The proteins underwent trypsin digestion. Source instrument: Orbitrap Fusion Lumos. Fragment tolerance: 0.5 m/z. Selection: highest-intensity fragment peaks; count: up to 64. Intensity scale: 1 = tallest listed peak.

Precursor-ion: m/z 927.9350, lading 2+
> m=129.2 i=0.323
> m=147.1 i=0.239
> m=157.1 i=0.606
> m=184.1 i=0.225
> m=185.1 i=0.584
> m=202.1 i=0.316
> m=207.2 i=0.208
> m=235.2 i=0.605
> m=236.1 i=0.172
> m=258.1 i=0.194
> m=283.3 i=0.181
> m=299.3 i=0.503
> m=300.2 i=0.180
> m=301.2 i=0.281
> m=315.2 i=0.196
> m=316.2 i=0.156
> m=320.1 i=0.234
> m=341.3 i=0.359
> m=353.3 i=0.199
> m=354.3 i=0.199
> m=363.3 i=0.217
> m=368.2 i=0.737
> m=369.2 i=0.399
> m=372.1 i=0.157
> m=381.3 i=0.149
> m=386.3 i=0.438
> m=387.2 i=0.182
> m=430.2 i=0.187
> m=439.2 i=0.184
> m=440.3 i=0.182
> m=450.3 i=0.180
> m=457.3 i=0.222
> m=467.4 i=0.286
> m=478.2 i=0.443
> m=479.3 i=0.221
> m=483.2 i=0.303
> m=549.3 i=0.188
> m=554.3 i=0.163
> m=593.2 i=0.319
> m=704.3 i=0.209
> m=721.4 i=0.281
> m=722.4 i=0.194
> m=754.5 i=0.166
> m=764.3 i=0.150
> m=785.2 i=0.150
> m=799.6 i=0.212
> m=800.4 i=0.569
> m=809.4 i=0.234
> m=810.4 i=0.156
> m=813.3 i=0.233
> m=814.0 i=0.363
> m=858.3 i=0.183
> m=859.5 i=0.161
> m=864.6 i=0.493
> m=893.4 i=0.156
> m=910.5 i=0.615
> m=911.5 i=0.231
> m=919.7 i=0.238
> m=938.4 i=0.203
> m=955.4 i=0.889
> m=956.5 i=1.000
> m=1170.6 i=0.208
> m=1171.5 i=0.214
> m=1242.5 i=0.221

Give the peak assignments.
147.1: y1 +K | 478.2: y4 +AME | 593.2: y5 +D | 721.4: y6 +Q | 858.3: y7 +H | 955.4: y8 +P | 1170.6: y10 +SQ | 185.1: b2 +AL | 299.3: b3 +N | 386.3: b4 +S | 258.1: y2-H2O | 704.3: y6-NH3 | 938.4: y8-NH3 | 368.2: b4-H2O | 754.5: b8-H2O | 157.1: a2 | 457.3: a5

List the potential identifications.
ALNSVEASQPHQDAMEK [0.99]

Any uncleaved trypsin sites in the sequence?
No, none.